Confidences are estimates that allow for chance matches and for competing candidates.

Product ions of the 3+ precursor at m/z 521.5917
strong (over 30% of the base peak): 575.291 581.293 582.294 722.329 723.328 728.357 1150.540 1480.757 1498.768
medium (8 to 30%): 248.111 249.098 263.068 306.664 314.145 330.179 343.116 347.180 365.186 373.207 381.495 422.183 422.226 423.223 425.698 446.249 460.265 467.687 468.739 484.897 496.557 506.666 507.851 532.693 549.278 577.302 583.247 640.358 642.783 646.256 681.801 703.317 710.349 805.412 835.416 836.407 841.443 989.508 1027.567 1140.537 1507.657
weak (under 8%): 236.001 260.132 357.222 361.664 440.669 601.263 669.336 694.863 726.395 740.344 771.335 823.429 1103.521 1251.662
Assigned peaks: y(3) 423.223, y(5) 581.293, y(6) 728.357, y(7) 841.443, b(5) 575.291, b(6) 722.329, b(6) 2+ 361.664, b(7) 835.416, b(10) 1140.537, y(6)-H2O 710.349, y(7)-H2O 823.429, b(2)-H2O 248.111, b(2)-NH3 249.098, b(3)-H2O 347.180, b(4)-H2O 460.265
First choice: QHVLD(-18.01)M(+15.99)LFSAFEK (very low, 35%)
Measured neutral mass: 1561.753 Da

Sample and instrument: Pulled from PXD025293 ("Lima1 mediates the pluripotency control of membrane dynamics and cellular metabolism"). The sample derives from Mus musculus. The sample: treatment: proximity-dependent biotinylation of Lima1 interactors; extract: anti-biotin antibody enrichment of biotinylated peptides. Digestion protease: trypsin. MS/MS acquired on timsTOF Pro. Charge deconvolution was applied to those fragments whose charge was readable.